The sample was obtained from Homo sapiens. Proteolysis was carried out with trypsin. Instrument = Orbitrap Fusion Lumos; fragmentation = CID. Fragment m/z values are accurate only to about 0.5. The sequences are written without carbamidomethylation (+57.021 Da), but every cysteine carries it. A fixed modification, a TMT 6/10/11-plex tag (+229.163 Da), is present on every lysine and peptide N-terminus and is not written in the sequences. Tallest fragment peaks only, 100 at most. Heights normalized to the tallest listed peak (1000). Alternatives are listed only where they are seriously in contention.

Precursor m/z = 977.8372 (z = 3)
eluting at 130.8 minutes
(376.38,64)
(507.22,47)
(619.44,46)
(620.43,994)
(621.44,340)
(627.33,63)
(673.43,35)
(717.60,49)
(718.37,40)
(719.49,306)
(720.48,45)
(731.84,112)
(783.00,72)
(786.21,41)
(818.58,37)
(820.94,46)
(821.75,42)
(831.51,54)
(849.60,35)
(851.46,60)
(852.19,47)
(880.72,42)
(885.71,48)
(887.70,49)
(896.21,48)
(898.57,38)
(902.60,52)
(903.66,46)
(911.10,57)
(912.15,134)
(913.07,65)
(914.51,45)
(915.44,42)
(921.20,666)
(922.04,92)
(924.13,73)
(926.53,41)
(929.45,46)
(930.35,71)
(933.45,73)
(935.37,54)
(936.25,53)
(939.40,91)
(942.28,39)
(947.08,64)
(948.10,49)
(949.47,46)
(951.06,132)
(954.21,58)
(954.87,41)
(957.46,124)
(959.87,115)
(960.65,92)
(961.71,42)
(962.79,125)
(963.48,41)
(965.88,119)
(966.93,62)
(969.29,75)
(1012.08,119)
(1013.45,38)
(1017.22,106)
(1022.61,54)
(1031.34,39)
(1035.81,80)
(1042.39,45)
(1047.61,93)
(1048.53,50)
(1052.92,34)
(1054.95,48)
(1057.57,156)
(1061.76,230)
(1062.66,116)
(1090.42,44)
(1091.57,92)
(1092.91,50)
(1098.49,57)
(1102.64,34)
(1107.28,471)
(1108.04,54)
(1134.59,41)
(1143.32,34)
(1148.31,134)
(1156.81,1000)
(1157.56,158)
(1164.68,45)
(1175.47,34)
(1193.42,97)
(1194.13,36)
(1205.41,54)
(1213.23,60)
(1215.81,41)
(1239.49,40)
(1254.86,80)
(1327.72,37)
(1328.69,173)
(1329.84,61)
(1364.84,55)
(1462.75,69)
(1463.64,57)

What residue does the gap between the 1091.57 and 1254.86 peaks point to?
They sit 163.29 apart, and that matches tyrosine (Y) (residue mass 163.06).

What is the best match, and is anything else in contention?
NYPLNSESDNVTNYICVVPFK, 0.99

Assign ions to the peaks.
376.38 = y(1) | 507.22 = b(2) | 620.43 = y(3) | 621.44 = y(3) iso1 | 719.49 = y(4) | 720.48 = y(4) iso1 | 731.84 = b(11)^2+ | 818.58 = y(5) | 831.51 = b(5) | 912.15 = b(14)-H2O^2+ | 921.20 = b(14)^2+ | 1047.61 = b(7) | 1057.57 = b(16)^2+ | 1091.57 = y(7) | 1107.28 = b(17)^2+ | 1134.59 = b(8) | 1156.81 = b(18)^2+ | 1164.68 = y(18)^2+ | 1213.23 = y(19)^2+ | 1254.86 = y(8) | 1462.75 = b(11) | 1463.64 = b(11) iso1

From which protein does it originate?
Vezatin (VEZT, Q9HBM0), residues 283 to 303.

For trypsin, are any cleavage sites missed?
No site was missed.

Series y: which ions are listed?
y1, y3, y4, y5, y7, y8, y18 and y19.